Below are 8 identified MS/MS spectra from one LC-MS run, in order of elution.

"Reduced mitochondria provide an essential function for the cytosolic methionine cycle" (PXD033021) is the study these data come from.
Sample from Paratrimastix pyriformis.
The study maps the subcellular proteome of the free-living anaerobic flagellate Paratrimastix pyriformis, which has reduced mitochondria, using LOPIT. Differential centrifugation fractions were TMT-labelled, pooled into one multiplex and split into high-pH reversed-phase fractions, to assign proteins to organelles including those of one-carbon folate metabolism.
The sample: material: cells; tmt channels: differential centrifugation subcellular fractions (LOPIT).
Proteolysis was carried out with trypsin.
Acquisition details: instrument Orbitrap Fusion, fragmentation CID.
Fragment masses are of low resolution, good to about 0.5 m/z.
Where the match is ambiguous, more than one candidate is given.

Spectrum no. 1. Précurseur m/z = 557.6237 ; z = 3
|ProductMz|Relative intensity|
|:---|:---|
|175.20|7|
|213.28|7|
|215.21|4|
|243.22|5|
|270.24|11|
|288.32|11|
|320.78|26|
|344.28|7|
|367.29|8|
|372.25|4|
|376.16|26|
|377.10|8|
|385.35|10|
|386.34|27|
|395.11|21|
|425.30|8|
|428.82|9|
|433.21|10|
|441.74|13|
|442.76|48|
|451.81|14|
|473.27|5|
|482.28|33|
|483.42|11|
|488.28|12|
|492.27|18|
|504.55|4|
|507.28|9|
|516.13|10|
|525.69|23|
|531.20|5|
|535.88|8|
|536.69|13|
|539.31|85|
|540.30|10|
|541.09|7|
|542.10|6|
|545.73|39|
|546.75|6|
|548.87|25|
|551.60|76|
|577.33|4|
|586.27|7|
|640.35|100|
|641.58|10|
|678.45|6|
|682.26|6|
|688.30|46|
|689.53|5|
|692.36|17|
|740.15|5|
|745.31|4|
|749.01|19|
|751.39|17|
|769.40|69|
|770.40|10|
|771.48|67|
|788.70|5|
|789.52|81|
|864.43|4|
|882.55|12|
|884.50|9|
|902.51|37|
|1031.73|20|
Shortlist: {"[TMT6plex]-EEAETLETGGHIR": 0.99}
Modifications: a TMT 6/10/11-plex tag on the N-terminus
Cleavages seen: 10 of 12
Fragment annotation: y1 (175.20) | y2 (288.32) | y3 (425.30) | y3(2+) (213.28) | y4 (482.28) | y5 (539.31) | y6 (640.35) | y6(2+) (320.78) | y7 (769.40) | y7(2+) (385.35) | y8 (882.55) | y8(2+) (441.74) | y9(2+) (492.27) | b2 (488.28) | b4 (688.30) | b5 (789.52) | b6 (902.51) | b6(2+) (451.81) | b7(2+) (516.13) | b11(2+) (692.36) | b12(2+) (749.01) | y7-H2O (751.39) | y7-H2O(2+) (376.16) | y8-H2O (864.43) | b6-H2O (884.50) | b6-H2O(2+) (442.76) | b7-H2O(2+) (507.28) | b9-H2O(2+) (586.27) | y2-H2O or y5(2+) (270.24) | precursor-H2O(3+) (551.60) | y4 M+1 (483.42) | y5 M+1 (540.30) | y7 M+1 (770.40)

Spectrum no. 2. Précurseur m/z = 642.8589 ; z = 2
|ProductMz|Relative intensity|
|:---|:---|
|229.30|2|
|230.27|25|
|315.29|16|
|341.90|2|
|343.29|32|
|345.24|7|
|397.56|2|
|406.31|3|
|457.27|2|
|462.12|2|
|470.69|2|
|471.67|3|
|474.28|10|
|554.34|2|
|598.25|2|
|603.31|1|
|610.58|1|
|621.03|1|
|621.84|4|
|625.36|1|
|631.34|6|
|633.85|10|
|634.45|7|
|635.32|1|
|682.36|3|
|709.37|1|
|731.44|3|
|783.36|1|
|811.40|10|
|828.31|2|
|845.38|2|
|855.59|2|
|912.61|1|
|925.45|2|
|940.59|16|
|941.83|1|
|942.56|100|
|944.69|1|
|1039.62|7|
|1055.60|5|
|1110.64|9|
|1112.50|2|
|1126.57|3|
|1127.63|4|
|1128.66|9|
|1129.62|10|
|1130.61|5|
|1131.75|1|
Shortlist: {"[TMT6plex]-LPNQEEVAR": 0.99}
Modifications: a TMT 6/10/11-plex tag on the N-terminus
Cleavages seen: 8 of 8
Fragment annotation: y3 (345.24) | y4 (474.28) | y6 (731.44) | y7 (845.38) | y8 (942.56) | y8(2+) (471.67) | b1 (343.29) | b3 (554.34) | b4 (682.36) | b5 (811.40) | b6 (940.59) | b7 (1039.62) | b8 (1110.64) | y8-NH3 (925.45) | a1 (315.29) | precursor-H2O(2+) (633.85)

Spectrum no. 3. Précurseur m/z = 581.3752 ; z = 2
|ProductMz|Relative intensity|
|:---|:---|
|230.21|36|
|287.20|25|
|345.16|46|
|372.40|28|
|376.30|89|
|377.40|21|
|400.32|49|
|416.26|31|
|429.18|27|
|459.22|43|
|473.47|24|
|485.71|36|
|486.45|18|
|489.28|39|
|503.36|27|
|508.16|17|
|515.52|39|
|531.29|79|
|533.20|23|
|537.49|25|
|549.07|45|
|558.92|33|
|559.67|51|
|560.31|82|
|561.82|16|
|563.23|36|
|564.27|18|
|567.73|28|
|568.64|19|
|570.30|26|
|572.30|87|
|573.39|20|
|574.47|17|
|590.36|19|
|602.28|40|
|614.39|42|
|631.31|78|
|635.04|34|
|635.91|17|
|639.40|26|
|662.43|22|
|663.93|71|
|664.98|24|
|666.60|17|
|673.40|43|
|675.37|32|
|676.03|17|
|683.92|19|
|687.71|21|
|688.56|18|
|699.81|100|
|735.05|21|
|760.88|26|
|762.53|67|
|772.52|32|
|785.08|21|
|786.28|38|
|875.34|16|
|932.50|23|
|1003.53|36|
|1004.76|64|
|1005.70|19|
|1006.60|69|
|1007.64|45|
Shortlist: {"[TMT6plex]-GLMAALK[TMT6plex]": 0.99}
Modifications: a TMT 6/10/11-plex tag on the N-terminus and a TMT 6/10/11-plex tag on K7
Cleavages seen: 6 of 6
Fragment annotation: y1 (376.30) | y2 (489.28) | y3 (560.31) | y4 (631.31) | y5 (762.53) | y6 (875.34) | b1 (287.20) | b2 (400.32) | b3 (531.29) | b4 (602.28) | b5 (673.40) | b6 (786.28) | a2 (372.40) | a3 (503.36) | precursor-H2O(2+) (572.30) | y1 M+1 (377.40)

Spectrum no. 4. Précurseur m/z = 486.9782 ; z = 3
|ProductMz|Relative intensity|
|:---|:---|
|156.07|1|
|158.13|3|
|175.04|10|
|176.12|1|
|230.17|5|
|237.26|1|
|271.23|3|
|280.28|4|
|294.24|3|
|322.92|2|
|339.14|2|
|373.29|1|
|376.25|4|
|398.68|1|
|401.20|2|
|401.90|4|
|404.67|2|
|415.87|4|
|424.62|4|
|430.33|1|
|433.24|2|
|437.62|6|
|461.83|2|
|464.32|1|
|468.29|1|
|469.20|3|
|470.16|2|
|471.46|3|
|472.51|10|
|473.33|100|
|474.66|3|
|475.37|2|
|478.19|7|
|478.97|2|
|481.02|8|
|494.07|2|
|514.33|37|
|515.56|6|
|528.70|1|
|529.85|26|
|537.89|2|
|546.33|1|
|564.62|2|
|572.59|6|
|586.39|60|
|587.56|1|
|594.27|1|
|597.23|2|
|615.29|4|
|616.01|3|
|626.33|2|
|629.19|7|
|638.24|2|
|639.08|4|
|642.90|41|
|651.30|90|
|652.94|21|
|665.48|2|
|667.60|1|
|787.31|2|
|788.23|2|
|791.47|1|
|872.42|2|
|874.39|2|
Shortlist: {"[TMT6plex]-K[TMT6plex]GWDILLR": 0.99}
Modifications: a TMT 6/10/11-plex tag on the N-terminus and a TMT 6/10/11-plex tag on K1
Cleavages seen: 6 of 7
Fragment annotation: y1 (175.04) | y4 (514.33) | y7 (872.42) | b1(2+) (294.24) | b3(2+) (415.87) | b4(2+) (473.33) | b5(2+) (529.85) | b6(2+) (586.39) | b7(2+) (642.90) | y1-NH3 (158.13) | precursor-H2O(3+) (481.02)

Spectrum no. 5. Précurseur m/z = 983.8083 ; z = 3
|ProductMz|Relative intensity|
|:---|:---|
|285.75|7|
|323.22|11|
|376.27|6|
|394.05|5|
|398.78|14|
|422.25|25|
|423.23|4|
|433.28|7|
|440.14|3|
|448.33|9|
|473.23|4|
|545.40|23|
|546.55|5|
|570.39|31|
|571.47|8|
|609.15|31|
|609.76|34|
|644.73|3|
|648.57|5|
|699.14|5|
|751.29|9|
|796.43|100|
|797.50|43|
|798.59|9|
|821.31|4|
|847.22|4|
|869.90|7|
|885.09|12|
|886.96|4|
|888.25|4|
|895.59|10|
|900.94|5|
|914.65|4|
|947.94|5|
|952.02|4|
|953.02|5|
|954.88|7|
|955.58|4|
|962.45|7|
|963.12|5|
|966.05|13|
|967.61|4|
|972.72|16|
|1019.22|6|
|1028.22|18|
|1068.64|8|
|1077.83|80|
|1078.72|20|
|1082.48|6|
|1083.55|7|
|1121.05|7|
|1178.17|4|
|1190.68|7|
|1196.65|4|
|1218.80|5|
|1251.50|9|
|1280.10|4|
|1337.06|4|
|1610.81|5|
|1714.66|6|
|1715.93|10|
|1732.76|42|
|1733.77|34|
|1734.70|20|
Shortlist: {"[TMT6plex]-AMIPEGEEDDDDDAPGPAVPEPPK[TMT6plex]": 0.90}
Modifications: a TMT 6/10/11-plex tag on the N-terminus and a TMT 6/10/11-plex tag on K24
Cleavages seen: 7 of 23
Fragment annotation: y1 (376.27) | y2 (473.23) | y3 (570.39) | y3(2+) (285.75) | y5 (796.43) | y5(2+) (398.78) | y6 (895.59) | y6(2+) (448.33) | y10(2+) (609.76) | b3 (545.40) | b14 (1732.76) | b18(2+) (1028.22) | b19(2+) (1077.83) | b21(2+) (1190.68) | b14-H2O (1714.66) | b19-H2O(2+) or b8-H2O (1068.64) | b3 M+1 (546.55) | y3 M+1 (571.47) | y5 M+1 (797.50) | b14 M+1 (1733.77)

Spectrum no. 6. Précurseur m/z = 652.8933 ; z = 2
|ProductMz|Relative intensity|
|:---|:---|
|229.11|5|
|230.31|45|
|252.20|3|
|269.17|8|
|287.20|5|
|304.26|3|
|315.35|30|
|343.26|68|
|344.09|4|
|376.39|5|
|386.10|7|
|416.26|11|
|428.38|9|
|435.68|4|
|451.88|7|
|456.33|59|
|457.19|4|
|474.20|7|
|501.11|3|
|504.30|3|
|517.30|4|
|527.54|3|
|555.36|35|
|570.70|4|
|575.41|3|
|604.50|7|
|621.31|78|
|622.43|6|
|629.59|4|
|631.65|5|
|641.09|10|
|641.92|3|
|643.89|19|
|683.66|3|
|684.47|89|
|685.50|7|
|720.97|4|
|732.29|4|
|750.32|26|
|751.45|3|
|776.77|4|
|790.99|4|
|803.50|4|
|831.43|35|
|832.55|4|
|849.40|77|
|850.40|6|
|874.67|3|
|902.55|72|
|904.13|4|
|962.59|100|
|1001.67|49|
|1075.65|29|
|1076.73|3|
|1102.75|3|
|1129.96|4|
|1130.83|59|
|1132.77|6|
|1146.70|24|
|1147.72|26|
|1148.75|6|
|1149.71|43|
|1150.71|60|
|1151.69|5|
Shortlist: {"[TMT6plex]-LIVEFAVER": 0.99}
Modifications: a TMT 6/10/11-plex tag on the N-terminus
Cleavages seen: 7 of 8
Fragment annotation: y2 (304.26) | y4 (474.20) | y5 (621.31) | y6 (750.32) | y7 (849.40) | y8 (962.59) | b1 (343.26) | b2 (456.33) | b3 (555.36) | b4 (684.47) | b5 (831.43) | b6 (902.55) | b7 (1001.67) | y2-NH3 (287.20) | y3-NH3 (386.10) | y6-H2O (732.29) | y7-H2O(2+) (416.26) | a1 (315.35) | a2 (428.38) | a3 (527.54) | a5 (803.50) | precursor-H2O(2+) (643.89) | y5 M+1 (622.43) | b4 M+1 (685.50) | y6 M+1 (751.45) | b5 M+1 (832.55) | y7 M+1 (850.40)

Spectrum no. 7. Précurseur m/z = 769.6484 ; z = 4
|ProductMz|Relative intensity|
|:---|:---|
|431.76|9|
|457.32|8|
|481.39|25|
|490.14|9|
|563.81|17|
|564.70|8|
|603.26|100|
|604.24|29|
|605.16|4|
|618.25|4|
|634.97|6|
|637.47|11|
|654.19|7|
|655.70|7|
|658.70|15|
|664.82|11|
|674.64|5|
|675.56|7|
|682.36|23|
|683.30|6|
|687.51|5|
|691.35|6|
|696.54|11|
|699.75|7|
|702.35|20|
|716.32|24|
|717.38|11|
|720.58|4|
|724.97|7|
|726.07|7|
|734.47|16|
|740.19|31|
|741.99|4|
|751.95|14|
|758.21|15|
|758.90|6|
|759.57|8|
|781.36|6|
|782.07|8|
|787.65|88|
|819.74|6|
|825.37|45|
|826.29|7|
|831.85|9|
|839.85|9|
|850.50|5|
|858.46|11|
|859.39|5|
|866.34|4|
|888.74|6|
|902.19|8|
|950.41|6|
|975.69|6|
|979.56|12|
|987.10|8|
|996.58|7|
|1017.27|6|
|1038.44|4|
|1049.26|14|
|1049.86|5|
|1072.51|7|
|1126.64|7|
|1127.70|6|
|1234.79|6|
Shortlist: {"[TMT6plex]-GVAPQPTVFFQNM[Oxidation]EEALLAALPEDSR": 0.90}
Modifications: a TMT 6/10/11-plex tag on the N-terminus and oxidation on M13
Cleavages seen: 10 of 25
Fragment annotation: y5 (603.26) | y6 (716.32) | y8 (858.46) | y17(2+) (975.69) | y18(2+) (1049.26) | b3 (457.32) | b5 (682.36) | b8 (979.56) | b9 (1126.64) | b9(2+) (563.81) | b10(2+) (637.47) | b13(2+) (831.85) | b16(2+) (996.58) | y5 M+1 (604.24) | b5 M+1 (683.30) | y6 M+1 (717.38) | y8 M+1 (859.39) | b9 M+1 (1127.70)

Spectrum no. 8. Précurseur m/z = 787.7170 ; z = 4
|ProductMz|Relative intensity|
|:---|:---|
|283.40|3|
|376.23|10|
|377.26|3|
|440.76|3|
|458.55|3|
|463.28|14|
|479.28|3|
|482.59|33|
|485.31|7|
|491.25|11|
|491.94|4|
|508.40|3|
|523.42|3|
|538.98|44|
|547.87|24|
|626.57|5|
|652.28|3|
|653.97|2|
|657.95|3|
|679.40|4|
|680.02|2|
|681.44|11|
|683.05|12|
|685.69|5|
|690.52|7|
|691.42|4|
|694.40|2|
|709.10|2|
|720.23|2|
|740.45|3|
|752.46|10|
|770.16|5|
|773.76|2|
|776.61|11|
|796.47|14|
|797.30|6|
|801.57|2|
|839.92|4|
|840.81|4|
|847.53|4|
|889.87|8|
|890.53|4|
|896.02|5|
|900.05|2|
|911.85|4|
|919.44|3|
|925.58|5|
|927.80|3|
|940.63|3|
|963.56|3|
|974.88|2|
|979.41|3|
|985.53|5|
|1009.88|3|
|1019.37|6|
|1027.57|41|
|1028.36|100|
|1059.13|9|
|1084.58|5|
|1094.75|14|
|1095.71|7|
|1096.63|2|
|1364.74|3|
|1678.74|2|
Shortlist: {"[TMT6plex]-AAIPVAQTLPPVDEQLPVYLINLSK[TMT6plex]": 0.90}
Modifications: a TMT 6/10/11-plex tag on the N-terminus and a TMT 6/10/11-plex tag on K25
Cleavages seen: 10 of 24
Fragment annotation: y1 (376.23) | y2 (463.28) | y4 (690.52) | y16(2+) (1027.57) | b3 (485.31) | b5 (681.44) | b6 (752.46) | b8(2+) (491.25) | b9 (1094.75) | b9(2+) (547.87) | b12(2+) (694.40) | b17(2+) (985.53) | b8-H2O (963.56) | b9-H2O(2+) (538.98) | y1 M+1 (377.26) | y4 M+1 (691.42) | b9 M+1 (1095.71)